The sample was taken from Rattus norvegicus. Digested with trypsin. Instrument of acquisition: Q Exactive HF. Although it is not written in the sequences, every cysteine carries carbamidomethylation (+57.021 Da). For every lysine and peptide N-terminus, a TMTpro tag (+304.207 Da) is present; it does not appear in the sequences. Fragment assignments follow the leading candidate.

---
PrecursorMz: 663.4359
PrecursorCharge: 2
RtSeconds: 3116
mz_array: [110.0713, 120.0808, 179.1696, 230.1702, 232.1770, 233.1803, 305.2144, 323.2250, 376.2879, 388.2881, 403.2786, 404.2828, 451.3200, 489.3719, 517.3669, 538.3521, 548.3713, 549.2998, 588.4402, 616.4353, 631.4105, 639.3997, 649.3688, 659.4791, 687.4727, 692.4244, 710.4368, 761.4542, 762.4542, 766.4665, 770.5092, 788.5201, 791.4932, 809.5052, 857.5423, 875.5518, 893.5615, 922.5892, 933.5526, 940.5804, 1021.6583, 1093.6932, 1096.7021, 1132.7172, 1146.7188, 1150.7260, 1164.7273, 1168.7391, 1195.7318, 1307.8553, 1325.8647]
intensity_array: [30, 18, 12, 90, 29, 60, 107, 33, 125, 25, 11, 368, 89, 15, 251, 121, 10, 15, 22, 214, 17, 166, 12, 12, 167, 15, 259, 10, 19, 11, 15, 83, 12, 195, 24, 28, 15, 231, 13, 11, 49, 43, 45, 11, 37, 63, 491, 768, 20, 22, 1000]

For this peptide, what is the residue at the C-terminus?
Lysine, written K.

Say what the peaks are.
451.3200 y1
538.3521 y2
639.3997 y3
710.4368 y4
809.5052 y5
922.5892 y6
404.2828 b1
517.3669 b2
616.4353 b3
687.4727 b4
788.5201 b5
875.5518 b6
692.4244 y4-H2O
791.4932 y5-H2O
770.5092 b5-H2O
857.5423 b6-H2O
376.2879 a1
489.3719 a2
588.4402 a3
659.4791 a4
1325.8647 precursor
305.2144 tag ion

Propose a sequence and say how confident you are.
- VIVATSK	almost certain

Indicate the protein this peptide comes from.
Transforming growth factor, beta receptor associated protein 1 (Tgfbrap1, A0A0G2JV19), residues 359 to 365.